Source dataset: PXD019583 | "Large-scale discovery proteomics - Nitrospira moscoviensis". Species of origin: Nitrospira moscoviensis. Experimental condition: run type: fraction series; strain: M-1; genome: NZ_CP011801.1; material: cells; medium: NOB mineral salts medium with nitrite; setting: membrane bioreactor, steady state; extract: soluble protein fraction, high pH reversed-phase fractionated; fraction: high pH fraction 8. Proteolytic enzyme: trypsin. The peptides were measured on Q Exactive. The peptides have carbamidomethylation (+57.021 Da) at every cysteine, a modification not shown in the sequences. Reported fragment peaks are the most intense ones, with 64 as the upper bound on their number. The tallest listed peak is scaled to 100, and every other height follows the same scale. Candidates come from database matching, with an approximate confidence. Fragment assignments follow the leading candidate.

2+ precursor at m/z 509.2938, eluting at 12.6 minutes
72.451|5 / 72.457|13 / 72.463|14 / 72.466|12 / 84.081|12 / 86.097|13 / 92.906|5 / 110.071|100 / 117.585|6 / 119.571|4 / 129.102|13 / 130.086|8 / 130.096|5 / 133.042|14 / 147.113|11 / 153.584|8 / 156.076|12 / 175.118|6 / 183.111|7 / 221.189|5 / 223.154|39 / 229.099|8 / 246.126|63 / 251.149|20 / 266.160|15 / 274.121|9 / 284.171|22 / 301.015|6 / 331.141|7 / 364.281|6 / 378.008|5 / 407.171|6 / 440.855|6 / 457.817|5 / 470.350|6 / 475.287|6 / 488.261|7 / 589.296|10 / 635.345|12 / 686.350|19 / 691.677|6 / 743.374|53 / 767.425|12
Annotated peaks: 147.113 [y1], 284.171 [y2], 251.149 [b2], 635.345 [b6], 129.102 [y1-H2O], 130.086 [y1-NH3], 266.160 [y2-H2O], 223.154 [a2], 84.081 [K-NH3 immonium], 86.097 [L/I immonium], 110.071 [H immonium]
Match: HIEVVGVHK (very high, 99%)
Formula: C46H76N14O12 | Theoretical neutral mass: 1016.5767 Da | Precursor mass error: -3.6 ppm | Backbone bonds with an ion: 4 of 8 | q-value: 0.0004 | Organism: Nitrospira moscoviensis | Order not shown by the fragments: H1-I2, E3-G6